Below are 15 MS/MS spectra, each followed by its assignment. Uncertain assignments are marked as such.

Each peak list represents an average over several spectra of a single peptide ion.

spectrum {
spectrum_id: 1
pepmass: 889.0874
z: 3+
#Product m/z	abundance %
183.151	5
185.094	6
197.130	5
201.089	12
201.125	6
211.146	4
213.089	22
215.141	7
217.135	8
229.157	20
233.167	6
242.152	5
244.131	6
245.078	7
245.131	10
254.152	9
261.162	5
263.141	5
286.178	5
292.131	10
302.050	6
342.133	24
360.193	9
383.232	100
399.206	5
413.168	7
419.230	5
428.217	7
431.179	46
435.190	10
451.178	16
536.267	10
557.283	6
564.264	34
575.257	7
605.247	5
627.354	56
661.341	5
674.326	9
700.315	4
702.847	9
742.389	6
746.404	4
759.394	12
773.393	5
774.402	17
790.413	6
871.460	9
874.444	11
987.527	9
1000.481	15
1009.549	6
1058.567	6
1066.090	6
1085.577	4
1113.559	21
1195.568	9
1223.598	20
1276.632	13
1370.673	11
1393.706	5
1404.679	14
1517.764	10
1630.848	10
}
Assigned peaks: 431.179 = y4, 627.354 = b6, 742.389 = b7 +D, 1000.481 = b9 +EE, 1113.559 = b10 +L, 557.283 = b10^2, 1276.632 = b11 +Y, 1404.679 = b12 +Q, 702.847 = b12^2, 1517.764 = b13 +I, 759.394 = b13^2, 1630.848 = b14 +I, 201.089 = y2-H2O, 413.168 = y4-H2O, 1085.577 = a10, 342.133 = PDE internal
Best candidate: LRAAQSDEELYQIITDTEGTPDEA
Confidence in the match: high

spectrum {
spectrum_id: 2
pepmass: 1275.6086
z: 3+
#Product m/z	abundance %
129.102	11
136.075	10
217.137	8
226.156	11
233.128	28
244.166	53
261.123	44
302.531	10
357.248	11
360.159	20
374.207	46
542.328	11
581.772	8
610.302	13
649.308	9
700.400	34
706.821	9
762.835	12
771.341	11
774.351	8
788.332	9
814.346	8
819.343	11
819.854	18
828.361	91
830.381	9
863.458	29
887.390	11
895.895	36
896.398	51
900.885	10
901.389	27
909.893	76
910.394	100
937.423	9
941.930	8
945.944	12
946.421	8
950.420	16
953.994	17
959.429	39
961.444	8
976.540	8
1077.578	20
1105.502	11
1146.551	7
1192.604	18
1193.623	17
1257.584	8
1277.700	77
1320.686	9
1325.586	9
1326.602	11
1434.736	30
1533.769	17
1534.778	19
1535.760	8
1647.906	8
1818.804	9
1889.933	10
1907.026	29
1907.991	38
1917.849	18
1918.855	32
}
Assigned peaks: 244.166 = y2 +PK, 357.248 = y3 +L, 542.328 = y5 +GQ, 700.400 = y7 +GT, 863.458 = y8 +Y, 976.540 = y9 +L, 1077.578 = y10 +T, 1192.604 = y11 +D, 1320.686 = y12 +Q, 1534.778 = y14 +VN[Deamidated], 1907.991 = y17 +PYL, 360.159 = b3 +MLD, 610.302 = b5 +LH, 1105.502 = b9, 581.772 = b10^2 +G, 1325.586 = b11 +Y, 706.821 = b12^2 +S, 771.341 = b13^2 +E, 828.361 = b14^2 +N, 1818.804 = b15 +Y, 909.893 = b15^2, 1917.849 = b16 +V, 959.429 = b16^2, 129.102 = y1-H2O, 226.156 = y2-H2O, 1889.933 = y17-H2O, 950.420 = b8-H2O, 762.835 = b13-NH3^2, 819.343 = b14-H2O^2, 819.854 = b14-NH3^2, 900.885 = b15-H2O^2, 901.389 = b15-NH3^2, 217.137 = a2, 233.128 = PY-CO internal, 261.123 = PY internal, 374.207 = PYL internal, 136.075 = imm. Y, 910.394 = b15^2+i, 1193.623 = y11+i, 1326.602 = b11+i, 1535.760 = y14+i, 1918.855 = b16+i
Best candidate: MLDLHTEQHGYSENYVPYLVN[Deamidated]QDTLYGTGQLPK
Confidence in the match: very high

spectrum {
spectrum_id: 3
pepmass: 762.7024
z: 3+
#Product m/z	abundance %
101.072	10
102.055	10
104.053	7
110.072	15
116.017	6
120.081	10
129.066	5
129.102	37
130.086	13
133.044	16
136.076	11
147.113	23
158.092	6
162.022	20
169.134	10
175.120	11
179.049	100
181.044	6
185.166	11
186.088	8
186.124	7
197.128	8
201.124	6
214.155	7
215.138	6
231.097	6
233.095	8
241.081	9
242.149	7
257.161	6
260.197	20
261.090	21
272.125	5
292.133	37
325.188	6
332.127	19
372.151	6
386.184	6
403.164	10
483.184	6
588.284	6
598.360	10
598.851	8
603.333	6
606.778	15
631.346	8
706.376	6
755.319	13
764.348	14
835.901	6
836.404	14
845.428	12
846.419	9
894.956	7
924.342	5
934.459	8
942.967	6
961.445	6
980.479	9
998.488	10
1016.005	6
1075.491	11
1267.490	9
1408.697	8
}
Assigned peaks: 179.049 = y1 +C[Carbamidomethyl], 292.133 = y2 +I, 261.090 = b2 +ME, 332.127 = b3 +A, 403.164 = b4 +A, 588.284 = b6 +GK, 835.901 = b16^2, 233.095 = a2, 257.161 = AGK internal, 272.125 = EAA internal, 325.188 = PVQ internal, 101.072 = imm. Q, 102.055 = imm. E, 104.053 = imm. M, 133.044 = imm. C(cam)
Best candidate: MEAAGKPTN[Deamidated]KPN[Deamidated]LVC[Carbamidomethyl]GPVQIC[Carbamidomethyl]
Confidence in the match: high

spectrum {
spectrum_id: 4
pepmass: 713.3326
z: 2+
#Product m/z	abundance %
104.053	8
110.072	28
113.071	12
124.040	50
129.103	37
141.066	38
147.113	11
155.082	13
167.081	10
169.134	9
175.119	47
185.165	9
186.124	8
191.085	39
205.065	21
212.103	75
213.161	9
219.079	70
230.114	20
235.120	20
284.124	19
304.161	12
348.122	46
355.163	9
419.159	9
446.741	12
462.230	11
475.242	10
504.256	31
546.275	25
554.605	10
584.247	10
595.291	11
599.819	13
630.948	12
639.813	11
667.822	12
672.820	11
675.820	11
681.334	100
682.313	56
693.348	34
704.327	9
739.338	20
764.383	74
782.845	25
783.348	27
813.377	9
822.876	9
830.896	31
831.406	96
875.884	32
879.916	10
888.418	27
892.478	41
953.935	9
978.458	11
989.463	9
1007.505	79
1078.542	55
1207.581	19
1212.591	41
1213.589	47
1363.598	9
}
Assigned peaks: 175.119 = y1 +R, 475.242 = y3 +HY, 546.275 = y4 +A, 693.348 = y5 +F, 764.383 = y6 +A, 892.478 = y7 +K, 446.741 = y7^2, 1007.505 = y8 +N[Deamidated], 504.256 = y8^2, 1078.542 = y9 +A, 1207.581 = y10 +E, 639.813 = y11^2 +A, 219.079 = b2 +M[Oxidation]A, 348.122 = b3 +E, 419.159 = b4 +A, 595.291 = y10-H2O^2, 155.082 = b2-CH4SO, 284.124 = b3-CH4SO, 355.163 = b4-CH4SO, 191.085 = a2, 681.334 = p-CH4SO^2, 704.327 = p-H2O^2, 462.230 = N[Deamidated]KAF internal, 104.053 = imm. M, 110.072 = imm. H
Best candidate: M[Oxidation]AEAN[Deamidated]KAFAHYR
Confidence in the match: very high

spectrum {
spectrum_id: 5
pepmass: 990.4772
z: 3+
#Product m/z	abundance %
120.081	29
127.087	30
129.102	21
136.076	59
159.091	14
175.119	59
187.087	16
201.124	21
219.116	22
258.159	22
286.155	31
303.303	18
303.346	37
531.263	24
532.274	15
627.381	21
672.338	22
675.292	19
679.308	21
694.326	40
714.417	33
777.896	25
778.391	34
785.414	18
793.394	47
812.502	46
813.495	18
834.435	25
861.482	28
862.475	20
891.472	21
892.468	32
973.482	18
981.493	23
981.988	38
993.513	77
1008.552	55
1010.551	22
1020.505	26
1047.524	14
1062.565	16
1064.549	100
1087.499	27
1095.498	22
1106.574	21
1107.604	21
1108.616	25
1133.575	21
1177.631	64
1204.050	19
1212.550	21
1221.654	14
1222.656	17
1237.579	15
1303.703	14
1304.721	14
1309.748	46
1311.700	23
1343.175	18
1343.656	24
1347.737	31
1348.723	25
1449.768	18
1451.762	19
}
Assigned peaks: 175.119 = y1 +R, 627.381 = y5, 714.417 = y6 +S, 861.482 = y7 +F, 1008.552 = y8 +F, 1107.604 = y9 +V, 1222.656 = y10 +N[Deamidated], 1451.762 = y12 +TQ, 1343.175 = y24^2, 1106.574 = y19-NH3^2, 120.081 = imm. F, 862.475 = y7+i, 1108.616 = y9+i, 1343.656 = y24^2+i
Best candidate: M[Oxidation]HGLGNDFM[Oxidation]VVDAVTQN[Deamidated]VFFSPELIR
Confidence in the match: moderate
Close rivals: M[Oxidation]HGLGN[Deamidated]DFM[Oxidation]VVDAVTQNVFFSPELIR (very low)

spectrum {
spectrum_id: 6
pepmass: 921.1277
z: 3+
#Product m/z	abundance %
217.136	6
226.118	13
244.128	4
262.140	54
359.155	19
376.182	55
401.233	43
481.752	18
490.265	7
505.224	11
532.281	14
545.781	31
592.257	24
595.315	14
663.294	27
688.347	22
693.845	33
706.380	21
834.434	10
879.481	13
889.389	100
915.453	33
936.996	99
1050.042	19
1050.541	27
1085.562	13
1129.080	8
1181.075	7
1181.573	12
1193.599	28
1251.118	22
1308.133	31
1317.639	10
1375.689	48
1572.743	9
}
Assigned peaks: 262.140 = y2 +DK, 376.182 = y3 +N, 505.224 = y4 +E, 592.257 = y5 +S, 663.294 = y6 +A, 889.389 = y8 +PE, 693.845 = y12^2, 1572.743 = y14 +AD, 1181.075 = y21^2, 401.233 = b3 +MLR, 706.380 = b6 +PAH, 834.434 = b7 +Q, 481.752 = b8^2 +Q, 545.781 = b9^2 +Q, 595.315 = b10^2 +V, 1375.689 = b12 +AD, 688.347 = b12^2, 879.481 = b15^2 +ILR, 936.996 = b16^2 +D, 1050.042 = b18^2 +PE, 1085.562 = b19^2 +A, 1129.080 = b20^2 +S, 1193.599 = b21^2 +E, 1308.133 = b23^2 +ND, 244.128 = y2-H2O, 359.155 = y3-NH3, 217.136 = a2, 915.453 = p-NH3^3, 1050.541 = b18^2+i, 1181.573 = y21^2+i
Best candidate: MLRPAHQQQVADILRDPEASENDK
Confidence in the match: very high

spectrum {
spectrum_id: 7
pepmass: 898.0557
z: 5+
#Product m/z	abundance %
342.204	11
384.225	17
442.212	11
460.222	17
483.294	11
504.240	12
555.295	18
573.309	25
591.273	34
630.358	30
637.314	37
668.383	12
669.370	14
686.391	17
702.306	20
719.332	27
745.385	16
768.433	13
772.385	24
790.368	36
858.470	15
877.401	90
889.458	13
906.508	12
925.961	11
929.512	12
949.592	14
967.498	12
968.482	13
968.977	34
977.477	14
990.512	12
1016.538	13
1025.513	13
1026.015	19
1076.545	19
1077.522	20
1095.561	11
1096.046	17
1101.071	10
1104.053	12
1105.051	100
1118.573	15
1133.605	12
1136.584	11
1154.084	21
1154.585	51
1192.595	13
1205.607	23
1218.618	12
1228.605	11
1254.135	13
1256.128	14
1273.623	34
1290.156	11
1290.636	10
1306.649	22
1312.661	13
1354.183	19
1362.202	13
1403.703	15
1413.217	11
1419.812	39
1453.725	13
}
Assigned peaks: 504.240 = y5, 591.273 = y6 +S, 719.332 = y7 +Q, 790.368 = y8 +A, 877.401 = y9 +S, 1077.522 = y11 +TV, 460.222 = b4, 573.309 = b5 +L, 686.391 = b6 +I, 702.306 = y7-NH3, 442.212 = b4-H2O, 555.295 = b5-H2O, 668.383 = b6-H2O, 669.370 = b6-NH3, 768.433 = b7-NH3, 342.204 = ELV internal
Best candidate: MLNTLIVGASGYAGAELVTYVNRHPHMN[Deamidated]ITALTVSAQSNDAGK
Confidence in the match: very low
Close rivals: MLNTLIVGASGYAGAELVTYVN[Deamidated]RHPHMNITALTVSAQSNDAGK (very low)

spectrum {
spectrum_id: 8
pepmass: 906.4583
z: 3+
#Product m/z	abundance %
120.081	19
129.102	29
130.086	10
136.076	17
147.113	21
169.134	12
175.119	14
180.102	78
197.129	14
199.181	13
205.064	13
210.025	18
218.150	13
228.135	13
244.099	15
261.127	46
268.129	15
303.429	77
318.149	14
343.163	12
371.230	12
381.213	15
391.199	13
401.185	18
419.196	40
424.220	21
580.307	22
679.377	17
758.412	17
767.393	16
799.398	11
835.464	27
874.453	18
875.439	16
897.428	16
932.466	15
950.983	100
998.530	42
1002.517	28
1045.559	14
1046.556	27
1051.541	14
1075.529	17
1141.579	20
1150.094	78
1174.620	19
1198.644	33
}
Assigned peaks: 147.113 = y1 +K, 218.150 = y2 +A, 1046.556 = y10, 1174.620 = y11 +Q, 950.983 = y17^2, 1150.094 = y21^2, 261.127 = b2 +LM[Oxidation], 318.149 = b3 +G, 419.196 = b4 +T, 129.102 = y1-H2O, 130.086 = y1-NH3, 835.464 = y8-NH3, 197.129 = b2-CH4SO, 401.185 = b4-H2O, 799.398 = b8-H2O, 391.199 = a4, 205.064 = M[Oxidation]G internal, 120.081 = imm. F
Best candidate: LM[Oxidation]GTPTSIPNDTWLQGHSFLSTVAK
Confidence in the match: high

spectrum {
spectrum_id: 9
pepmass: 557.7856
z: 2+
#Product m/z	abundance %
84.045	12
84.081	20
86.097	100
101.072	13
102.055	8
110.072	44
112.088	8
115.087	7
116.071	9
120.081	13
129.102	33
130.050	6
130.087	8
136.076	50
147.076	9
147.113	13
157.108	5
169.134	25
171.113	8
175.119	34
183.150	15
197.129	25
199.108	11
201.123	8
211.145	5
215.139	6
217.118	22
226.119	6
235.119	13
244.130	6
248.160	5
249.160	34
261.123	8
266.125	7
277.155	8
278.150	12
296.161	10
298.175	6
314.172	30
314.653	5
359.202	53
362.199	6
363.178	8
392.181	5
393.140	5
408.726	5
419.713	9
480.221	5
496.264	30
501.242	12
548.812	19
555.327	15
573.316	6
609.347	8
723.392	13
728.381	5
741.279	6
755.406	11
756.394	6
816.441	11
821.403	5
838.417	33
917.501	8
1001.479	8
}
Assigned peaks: 175.119 = y1 +R, 359.202 = y3 +PS, 496.264 = y4 +H, 609.347 = y5 +L, 723.392 = y6 +N, 362.199 = y6^2, 838.417 = y7 +D, 419.713 = y7^2, 1001.479 = y8 +Y, 501.242 = y8^2, 277.155 = b2 +LY, 392.181 = b3 +D, 157.108 = y1-H2O, 249.160 = a2, 235.119 = HP internal, 393.140 = YDN internal, 480.221 = DNLH internal, 86.097 = imm. L/I, 110.072 = imm. H, 112.088 = imm. R-NH3, 136.076 = imm. Y
Best candidate: LYDNLHPSR
Confidence in the match: very high

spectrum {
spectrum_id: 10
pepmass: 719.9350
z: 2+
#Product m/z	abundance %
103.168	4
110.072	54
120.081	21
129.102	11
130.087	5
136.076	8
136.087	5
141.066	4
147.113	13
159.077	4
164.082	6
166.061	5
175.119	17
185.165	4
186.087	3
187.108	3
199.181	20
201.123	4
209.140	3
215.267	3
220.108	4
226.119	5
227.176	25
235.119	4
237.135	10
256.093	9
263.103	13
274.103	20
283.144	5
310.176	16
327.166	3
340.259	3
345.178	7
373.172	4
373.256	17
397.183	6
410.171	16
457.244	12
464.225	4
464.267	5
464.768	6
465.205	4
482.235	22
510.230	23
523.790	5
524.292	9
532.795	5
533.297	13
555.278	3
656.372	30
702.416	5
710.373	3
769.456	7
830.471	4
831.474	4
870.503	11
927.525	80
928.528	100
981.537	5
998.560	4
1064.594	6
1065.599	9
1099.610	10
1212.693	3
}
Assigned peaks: 147.113 = y1 +K, 656.372 = y6, 769.456 = y7 +L, 870.503 = y8 +T, 998.560 = y9 +Q, 1099.610 = y10 +T, 1212.693 = y11 +L, 227.176 = b2 +LL, 340.259 = b3 +L, 129.102 = y1-H2O, 130.087 = y1-NH3, 981.537 = y9-NH3, 199.181 = a2
Best candidate: LLLTQTLPNNAIK
Confidence in the match: very high

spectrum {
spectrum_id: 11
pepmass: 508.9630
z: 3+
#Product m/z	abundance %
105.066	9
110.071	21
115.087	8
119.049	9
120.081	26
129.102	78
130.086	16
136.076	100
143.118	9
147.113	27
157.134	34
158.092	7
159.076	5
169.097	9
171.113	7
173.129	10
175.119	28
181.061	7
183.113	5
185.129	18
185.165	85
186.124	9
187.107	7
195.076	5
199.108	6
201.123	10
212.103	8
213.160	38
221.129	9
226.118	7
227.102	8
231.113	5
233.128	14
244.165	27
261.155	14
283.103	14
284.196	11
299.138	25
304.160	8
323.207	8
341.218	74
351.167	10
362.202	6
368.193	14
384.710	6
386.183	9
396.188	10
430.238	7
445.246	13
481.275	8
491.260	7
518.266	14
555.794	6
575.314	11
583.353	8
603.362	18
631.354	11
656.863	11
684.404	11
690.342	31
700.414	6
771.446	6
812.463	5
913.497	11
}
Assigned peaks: 147.113 = y1 +K, 244.165 = y2 +P, 341.218 = y3 +P, 171.113 = y3^2, 583.353 = y6 +GGK, 684.404 = y7 +T, 812.463 = y8 +Q, 656.863 = y13^2, 213.160 = b2 +LV, 284.196 = b3 +A, 129.102 = y1-H2O, 130.086 = y1-NH3, 323.207 = y3-H2O, 555.794 = y11-H2O^2, 185.165 = a2
Best candidate: LVALSQTQTGGKPPK
Confidence in the match: very high

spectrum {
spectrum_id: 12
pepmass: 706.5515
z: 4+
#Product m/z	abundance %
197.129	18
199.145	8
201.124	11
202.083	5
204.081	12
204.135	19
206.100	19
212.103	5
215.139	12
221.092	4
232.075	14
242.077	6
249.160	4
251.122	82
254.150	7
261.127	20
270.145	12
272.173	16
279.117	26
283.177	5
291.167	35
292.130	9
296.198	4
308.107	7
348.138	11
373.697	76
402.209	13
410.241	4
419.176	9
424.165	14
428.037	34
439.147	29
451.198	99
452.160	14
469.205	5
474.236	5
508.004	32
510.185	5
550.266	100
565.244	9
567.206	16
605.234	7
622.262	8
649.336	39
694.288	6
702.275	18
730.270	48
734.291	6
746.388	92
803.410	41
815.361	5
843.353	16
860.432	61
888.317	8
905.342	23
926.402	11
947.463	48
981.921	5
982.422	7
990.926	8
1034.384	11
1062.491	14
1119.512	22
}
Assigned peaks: 204.135 = y2 +GK, 291.167 = y3 +S, 451.198 = y4 +C[Carbamidomethyl], 550.266 = y5 +V, 649.336 = y6 +V, 746.388 = y7 +P, 373.697 = y7^2, 803.410 = y8 +G, 402.209 = y8^2, 860.432 = y9 +G, 947.463 = y10 +S, 474.236 = y10^2, 1062.491 = y11 +D, 1119.512 = y12 +G, 926.402 = y19^2, 990.926 = y20^2 +E, 279.117 = b2 +MF, 439.147 = b3 +C[Carbamidomethyl], 510.185 = b4 +A, 567.206 = b5 +G, 730.270 = b6 +Y, 843.353 = b7 +L, 981.921 = y20-H2O^2, 251.122 = a2, 702.275 = a6, 815.361 = a7, 197.129 = PV internal, 199.145 = VV internal, 202.083 = SGG internal, 204.081 = C[Carbamidomethyl]A-CO internal, 212.103 = GGP internal, 221.092 = GY internal, 232.075 = C[Carbamidomethyl]A internal, 254.150 = GPV internal, 292.130 = AGY internal, 296.198 = PVV internal, 308.107 = FC[Carbamidomethyl] internal, 452.160 = C[Carbamidomethyl]AGY internal, 982.422 = y20-H2O^2+i
Best candidate: MFC[Carbamidomethyl]AGYLEGGKDSC[Carbamidomethyl]QGDSGGPVVC[Carbamidomethyl]SGK
Confidence in the match: very high

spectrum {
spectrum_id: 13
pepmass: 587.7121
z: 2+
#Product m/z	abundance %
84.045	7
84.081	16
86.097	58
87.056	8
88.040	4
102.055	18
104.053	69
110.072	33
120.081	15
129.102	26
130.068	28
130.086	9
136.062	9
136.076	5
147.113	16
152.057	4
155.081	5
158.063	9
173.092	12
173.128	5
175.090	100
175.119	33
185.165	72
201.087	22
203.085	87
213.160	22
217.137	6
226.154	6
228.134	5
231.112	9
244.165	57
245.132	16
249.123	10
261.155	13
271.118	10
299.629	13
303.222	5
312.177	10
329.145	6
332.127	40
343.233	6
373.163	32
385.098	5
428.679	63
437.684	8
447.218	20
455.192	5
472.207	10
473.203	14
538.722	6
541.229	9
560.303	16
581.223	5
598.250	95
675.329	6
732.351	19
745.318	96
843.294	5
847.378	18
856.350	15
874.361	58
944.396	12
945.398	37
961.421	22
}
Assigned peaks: 175.119 = y1 +R, 312.177 = y2 +H, 472.207 = y3 +C[Carbamidomethyl], 843.294 = y6 +FGS[Phospho], 203.085 = b2 +MA, 332.127 = b3 +E, 541.229 = y4-H3PO4, 271.118 = y4-H3PO4^2, 598.250 = y5-H3PO4, 299.629 = y5-H3PO4^2, 745.318 = y6-H3PO4, 373.163 = y6-H3PO4^2, 874.361 = y7-H3PO4, 437.684 = y7-H3PO4^2, 945.398 = y8-H3PO4, 473.203 = y8-H3PO4^2, 175.090 = a2, 538.722 = p-H3PO4^2, 173.092 = AE-CO internal, 201.087 = AE internal, 84.045 = imm. E-H2O, 102.055 = imm. E, 104.053 = imm. M, 110.072 = imm. H, 120.081 = imm. F
Best candidate: MAEFGS[Phospho]C[Carbamidomethyl]HR
Confidence in the match: very high

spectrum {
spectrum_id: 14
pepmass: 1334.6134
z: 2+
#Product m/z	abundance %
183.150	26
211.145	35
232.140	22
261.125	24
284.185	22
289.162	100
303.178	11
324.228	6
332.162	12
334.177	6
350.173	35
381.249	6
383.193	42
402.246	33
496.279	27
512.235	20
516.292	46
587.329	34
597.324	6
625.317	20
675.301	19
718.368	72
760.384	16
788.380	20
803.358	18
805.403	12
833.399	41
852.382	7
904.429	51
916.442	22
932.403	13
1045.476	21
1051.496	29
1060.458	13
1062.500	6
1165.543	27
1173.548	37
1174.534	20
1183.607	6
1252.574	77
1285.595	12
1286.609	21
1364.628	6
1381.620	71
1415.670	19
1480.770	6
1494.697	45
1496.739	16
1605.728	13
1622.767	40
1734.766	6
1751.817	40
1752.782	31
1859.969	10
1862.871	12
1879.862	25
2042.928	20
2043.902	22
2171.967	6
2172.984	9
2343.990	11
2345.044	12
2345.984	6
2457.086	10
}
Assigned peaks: 232.140 = y2 +GR, 289.162 = y3 +G, 402.246 = y4 +I, 516.292 = y5 +N, 587.329 = y6 +A, 718.368 = y7 +M, 833.399 = y8 +D, 904.429 = y9 +A, 1051.496 = y10 +F, 1165.543 = y11 +N, 1252.574 = y12 +S, 1381.620 = y13 +E, 1494.697 = y14 +L, 1752.782 = y16 +EQ[Deamidated], 2043.902 = y18 +YQ, 211.145 = b2 +LP, 324.228 = b3 +L, 381.249 = b4 +G, 496.279 = b5 +D, 625.317 = b6 +E, 788.380 = b7 +Y, 916.442 = b8 +Q, 1045.476 = b9 +E, 1174.534 = b10 +Q[Deamidated], 1605.728 = y15-H2O, 803.358 = y15-H2O^2, 1734.766 = y16-H2O, 932.403 = y17-NH3^2, 183.150 = a2, 597.324 = a6, 760.384 = a7, 383.193 = PLGD internal, 512.235 = PLGDE internal, 675.301 = PLGDEY internal
Best candidate: LPLGDEYQEQ[Deamidated]LESNFADMANIGGR
Confidence in the match: moderate
Close rivals: LPLGDEYQ[Deamidated]EQLESNFADMANIGGR (very low)

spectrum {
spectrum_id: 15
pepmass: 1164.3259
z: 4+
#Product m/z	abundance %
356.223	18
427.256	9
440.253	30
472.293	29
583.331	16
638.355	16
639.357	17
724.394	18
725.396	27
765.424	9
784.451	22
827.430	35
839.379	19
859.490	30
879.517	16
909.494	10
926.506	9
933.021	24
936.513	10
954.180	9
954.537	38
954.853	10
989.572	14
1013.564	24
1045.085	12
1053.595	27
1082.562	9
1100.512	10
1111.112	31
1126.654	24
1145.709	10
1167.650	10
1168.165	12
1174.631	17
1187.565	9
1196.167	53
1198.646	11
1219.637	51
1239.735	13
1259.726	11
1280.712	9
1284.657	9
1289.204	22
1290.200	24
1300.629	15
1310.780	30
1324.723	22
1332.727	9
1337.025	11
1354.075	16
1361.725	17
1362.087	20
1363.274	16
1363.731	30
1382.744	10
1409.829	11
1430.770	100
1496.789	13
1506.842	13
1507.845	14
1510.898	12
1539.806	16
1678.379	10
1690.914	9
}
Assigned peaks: 784.451 = y6, 859.490 = y15^2, 933.021 = y16^2 +F, 989.572 = y17^2 +L, 1053.595 = y18^2 +Q, 1111.112 = y19^2 +D, 1167.650 = y20^2 +I, 1196.167 = y21^2 +G, 1289.204 = y22^2 +W, 1324.723 = y23^2 +A, 1430.770 = y25^2 +PD, 954.180 = y25^3, 1539.806 = y27^2 +SM, 839.379 = b7, 639.357 = y5-NH3, 1045.085 = y18-NH3^2, 1168.165 = y20^2+i
Best candidate: MADKMYVN[Deamidated]FSLFQSMPDAWGIDQLFPVLPLEGLDQVPERR
Confidence in the match: moderate
Close rivals: MADKMYVNFSLFQ[Deamidated]SMPDAWGIDQLFPVLPLEGLDQVPERR (very low)

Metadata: Organism of origin: Escherichia coli. Peptide fragmentation: HCD.